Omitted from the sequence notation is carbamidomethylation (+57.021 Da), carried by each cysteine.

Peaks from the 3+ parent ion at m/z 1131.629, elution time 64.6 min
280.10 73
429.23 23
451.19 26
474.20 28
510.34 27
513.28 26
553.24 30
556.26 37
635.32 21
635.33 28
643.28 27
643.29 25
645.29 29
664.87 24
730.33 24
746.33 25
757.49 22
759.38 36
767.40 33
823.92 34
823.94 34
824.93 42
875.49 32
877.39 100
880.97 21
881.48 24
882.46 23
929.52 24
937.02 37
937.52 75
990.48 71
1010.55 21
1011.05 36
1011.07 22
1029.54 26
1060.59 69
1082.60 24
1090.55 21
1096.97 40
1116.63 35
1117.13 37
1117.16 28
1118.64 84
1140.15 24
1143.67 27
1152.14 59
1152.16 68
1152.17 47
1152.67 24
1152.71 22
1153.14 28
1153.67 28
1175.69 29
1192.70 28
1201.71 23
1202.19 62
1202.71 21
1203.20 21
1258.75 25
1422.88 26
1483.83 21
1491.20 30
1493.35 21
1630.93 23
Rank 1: TVELNRTSLYWGLLLIFVLAVLFSSYIFN with an M+1 precursor
Match confidence: tentative, 55%
Other contenders: TVELN(+0.98)RTSLYWGLLLIFVLAVLFSSYIFN, doubtful, 15%; anything else, doubtful, 30%
The 1 Da shift has two readings: isotope or deamidation.
Neutral mass: 3391.865 Da (M+1 peak)
Assignments (top candidate): y2 280.10, b8 2+ 451.19, y4 556.26, y5 643.28, y6 730.33, b13 2+ 767.40, b14 2+ 823.92, y7 877.39, b15 2+ 880.97, b16 2+ 937.52, y8 990.48, b17 2+ 1011.05, b18 2+ 1060.59, b19 2+ 1117.13, b20 2+ 1152.16, b21-H2O 2+ 1192.70, b21 2+ 1202.19

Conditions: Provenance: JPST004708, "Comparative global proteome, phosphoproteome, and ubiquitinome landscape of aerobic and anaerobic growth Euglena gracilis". The sample derives from Euglena gracilis. Experimental condition: strain: NIES-48; material: cells; treatment: anaerobic (sealed, dark, no shaking, 2 days); medium: nitrogen-free modified Cramer-Myers medium pH 3.5; extract: K-epsilon-GG ubiquitin remnant peptide enrichment; method: timsTOF HT, 60 min gradient, DDA. Protein cleavage by trypsin. Fragment masses are of low resolution, good to about 0.5 m/z.